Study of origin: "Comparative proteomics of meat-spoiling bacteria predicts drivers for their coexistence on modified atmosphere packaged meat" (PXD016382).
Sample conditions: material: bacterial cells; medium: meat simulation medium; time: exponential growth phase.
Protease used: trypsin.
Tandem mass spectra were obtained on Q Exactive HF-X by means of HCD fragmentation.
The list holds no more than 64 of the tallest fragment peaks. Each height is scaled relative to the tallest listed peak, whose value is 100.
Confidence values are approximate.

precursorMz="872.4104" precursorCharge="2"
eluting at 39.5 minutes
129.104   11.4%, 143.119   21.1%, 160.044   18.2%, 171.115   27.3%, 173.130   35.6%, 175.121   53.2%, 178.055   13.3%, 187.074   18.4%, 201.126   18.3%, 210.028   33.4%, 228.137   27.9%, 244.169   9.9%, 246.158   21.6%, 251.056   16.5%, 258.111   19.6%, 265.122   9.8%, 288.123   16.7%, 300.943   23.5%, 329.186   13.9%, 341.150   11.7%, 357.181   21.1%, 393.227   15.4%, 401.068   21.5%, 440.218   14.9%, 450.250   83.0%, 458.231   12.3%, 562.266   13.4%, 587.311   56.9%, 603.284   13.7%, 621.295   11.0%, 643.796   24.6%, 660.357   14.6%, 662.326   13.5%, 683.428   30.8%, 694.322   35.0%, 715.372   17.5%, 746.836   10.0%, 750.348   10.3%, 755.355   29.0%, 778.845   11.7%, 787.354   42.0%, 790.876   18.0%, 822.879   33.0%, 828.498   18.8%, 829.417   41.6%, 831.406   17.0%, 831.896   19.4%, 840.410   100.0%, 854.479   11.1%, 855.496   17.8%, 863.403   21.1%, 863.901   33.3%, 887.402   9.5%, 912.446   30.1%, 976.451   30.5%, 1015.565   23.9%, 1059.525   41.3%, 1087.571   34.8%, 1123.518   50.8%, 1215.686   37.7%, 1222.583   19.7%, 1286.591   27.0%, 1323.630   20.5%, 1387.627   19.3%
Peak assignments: 175.121 y1 +R, 246.158 y2 +A, 393.227 y3 +F, 450.250 y4 +G, 587.311 y5 +H, 715.372 y6 +Q, 829.417 y7 +N, 976.451 y8 +M(ox), 1123.518 y9 +F, 562.266 y9(2+), 1286.591 y10 +Y, 643.796 y10(2+), 1387.627 y11 +T, 694.322 y11(2+), 787.354 y13(2+) +GE, 822.879 y14(2+) +A, 171.115 b2 +VA, 228.137 b3 +G, 357.181 b4 +E, 458.231 b5 +T, 621.295 b6 +Y, 1059.525 y9-CH4SO, 1222.583 y10-CH4SO, 1323.630 y11-CH4SO, 662.326 y11-CH4SO(2+), 755.355 y13-CH4SO(2+), 778.845 y13-NH3(2+), 790.876 y14-CH4SO(2+), 440.218 b5-H2O, 603.284 b6-H2O, 750.348 b7-H2O, 143.119 a2, 329.186 a4, 840.410 parent-CH4SO(2+), 863.403 parent-H2O(2+), 863.901 parent-NH3(2+), 187.074 int. GE, 258.111 int. AGE, 265.122 int. TY, 288.123 int. GET
Leading candidate: VAGETYFM(ox)NQHGFAR - 0.99
Calculated monoisotopic mass: 1742.7835 Da
Precursor error: +13.0 ppm
Neutral mass: 1742.806 Da